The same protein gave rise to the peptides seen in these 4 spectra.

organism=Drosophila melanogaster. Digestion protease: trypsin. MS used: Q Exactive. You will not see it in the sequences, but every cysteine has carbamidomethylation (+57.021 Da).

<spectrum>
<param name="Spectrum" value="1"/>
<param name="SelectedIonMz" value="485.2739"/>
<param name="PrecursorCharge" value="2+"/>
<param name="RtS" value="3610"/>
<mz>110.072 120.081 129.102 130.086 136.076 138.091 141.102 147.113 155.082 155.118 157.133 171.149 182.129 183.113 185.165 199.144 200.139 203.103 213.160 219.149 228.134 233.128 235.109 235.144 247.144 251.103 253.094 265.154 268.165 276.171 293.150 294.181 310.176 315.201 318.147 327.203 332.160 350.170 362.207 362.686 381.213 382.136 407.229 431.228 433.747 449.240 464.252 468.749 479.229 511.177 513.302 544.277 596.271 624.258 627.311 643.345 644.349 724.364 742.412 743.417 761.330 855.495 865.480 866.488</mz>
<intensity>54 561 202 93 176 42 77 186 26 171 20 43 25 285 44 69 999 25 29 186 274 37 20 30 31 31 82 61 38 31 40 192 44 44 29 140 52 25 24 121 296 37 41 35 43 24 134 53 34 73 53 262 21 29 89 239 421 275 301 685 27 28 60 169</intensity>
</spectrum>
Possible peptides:
#1 NLVVYSFK (0.99)
Interpreted peaks:
y1: 147.113
y2: 294.181
y3: 381.213
y4: 544.277
y5: 643.345
y6: 742.412
y7: 855.495
b2: 228.134
b3: 327.203
y1-18: 129.102
y1-17: 130.086
y2-18: 276.171
b3-17: 310.176
a2: 200.139
int VV-28: 171.149
int LV-28: 185.165
int VV: 199.144
int LV: 213.160
int SF: 235.109
int YS: 251.103
int VYS-18: 332.160
int VYS: 350.170
int VVY: 362.207
int VVYS: 449.240
imm. F: 120.081
imm. Y: 136.076
Apparently also in the isolation window: VFPYGPYK (2+, m/z 485.75): b2 247.144, y3 407.229, y4 464.252, y5 627.311, y6 724.364

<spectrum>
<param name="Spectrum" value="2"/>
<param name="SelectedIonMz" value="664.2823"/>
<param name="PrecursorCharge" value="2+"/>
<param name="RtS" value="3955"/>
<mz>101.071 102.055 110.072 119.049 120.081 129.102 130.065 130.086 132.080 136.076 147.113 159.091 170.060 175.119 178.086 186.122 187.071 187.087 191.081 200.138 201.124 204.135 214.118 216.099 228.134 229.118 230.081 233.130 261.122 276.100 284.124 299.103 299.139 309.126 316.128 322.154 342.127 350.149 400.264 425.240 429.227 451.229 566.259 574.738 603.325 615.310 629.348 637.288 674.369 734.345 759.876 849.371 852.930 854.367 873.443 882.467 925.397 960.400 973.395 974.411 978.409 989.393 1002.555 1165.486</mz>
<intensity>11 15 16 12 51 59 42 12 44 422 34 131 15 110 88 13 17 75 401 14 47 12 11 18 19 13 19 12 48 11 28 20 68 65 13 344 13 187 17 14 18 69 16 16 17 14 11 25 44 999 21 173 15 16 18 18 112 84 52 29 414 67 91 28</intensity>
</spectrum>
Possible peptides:
#1 YWEDPADEFR (0.99)
Interpreted peaks:
y1: 175.119
y3: 451.229
y4: 566.259
y5: 637.288
y6: 734.345
y7: 849.371
y8: 978.409
b2: 350.149
y8-18: 960.400
a2: 322.154
int AD: 187.071
int DPA: 284.124
int WE: 316.128
int EDP: 342.127
imm. E: 102.055
imm. F: 120.081
imm. Y: 136.076
imm. W: 159.091

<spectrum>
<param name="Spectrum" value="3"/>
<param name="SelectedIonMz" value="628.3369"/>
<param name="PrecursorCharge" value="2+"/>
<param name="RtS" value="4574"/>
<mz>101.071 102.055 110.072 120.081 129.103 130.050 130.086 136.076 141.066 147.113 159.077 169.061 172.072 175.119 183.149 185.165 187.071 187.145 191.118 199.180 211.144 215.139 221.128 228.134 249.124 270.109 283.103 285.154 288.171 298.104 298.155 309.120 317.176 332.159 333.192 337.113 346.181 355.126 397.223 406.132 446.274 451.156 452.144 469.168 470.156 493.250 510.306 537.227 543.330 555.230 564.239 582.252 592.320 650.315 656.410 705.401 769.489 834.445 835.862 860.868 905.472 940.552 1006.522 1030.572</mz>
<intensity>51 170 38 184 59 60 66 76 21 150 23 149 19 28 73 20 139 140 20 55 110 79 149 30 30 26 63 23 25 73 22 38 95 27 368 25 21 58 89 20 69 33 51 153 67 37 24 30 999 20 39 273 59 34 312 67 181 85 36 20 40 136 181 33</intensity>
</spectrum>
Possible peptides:
#1 EGEGNLLPLWK (0.99)
Interpreted peaks:
y1: 147.113
y2: 333.192
y3: 446.274
y4: 543.330
y5: 656.410
y6: 769.489
y8: 940.552
b2: 187.071
y1-18: 129.103
y1-17: 130.086
b2-18: 169.061
b3-18: 298.104
b4-18: 355.126
b5-18: 469.168
b5-17: 470.156
b6-18: 582.252
b9-18: 905.472
a1: 102.055
a2: 159.077
int GN: 172.072
int LP-28: 183.149
int LP: 211.144
int NL: 228.134
int GNL: 285.154
int PLW: 397.223
int LPLW: 510.306

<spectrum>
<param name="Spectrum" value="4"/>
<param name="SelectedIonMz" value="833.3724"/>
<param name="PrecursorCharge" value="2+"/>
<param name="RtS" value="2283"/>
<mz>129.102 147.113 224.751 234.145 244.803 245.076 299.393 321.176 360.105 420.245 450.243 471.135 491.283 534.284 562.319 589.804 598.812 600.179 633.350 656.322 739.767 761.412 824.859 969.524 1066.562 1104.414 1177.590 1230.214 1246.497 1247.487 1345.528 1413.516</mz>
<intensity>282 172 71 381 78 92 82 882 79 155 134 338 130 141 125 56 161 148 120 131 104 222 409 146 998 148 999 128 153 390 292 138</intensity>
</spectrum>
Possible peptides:
#1 (pyro)-QEDDEPAHQAAAVSSK (0.99)
Interpreted peaks:
y1: 147.113
y2: 234.145
y3: 321.176
y4: 420.245
y5: 491.283
y6: 562.319
y7: 633.350
y8: 761.412
y11: 1066.562
b4: 471.135
b5: 600.179
b10: 1104.414
b12: 1246.497
y1-18: 129.102
y12-18: 1177.590
precursor-17(2+): 824.859
int ED: 245.076
int EDD: 360.105

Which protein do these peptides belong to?
Uncharacterized protein, isoform B (Dmel\CG9313, A0A0B4LG18).

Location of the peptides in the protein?
NLVVYSFK (78-85), QEDDEPAHQAAAVSSK (201-216), YWEDPADEFR (331-340), EGEGNLLPLWK (341-351).

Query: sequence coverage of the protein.
6% of the sequence (45 out of 740 residues).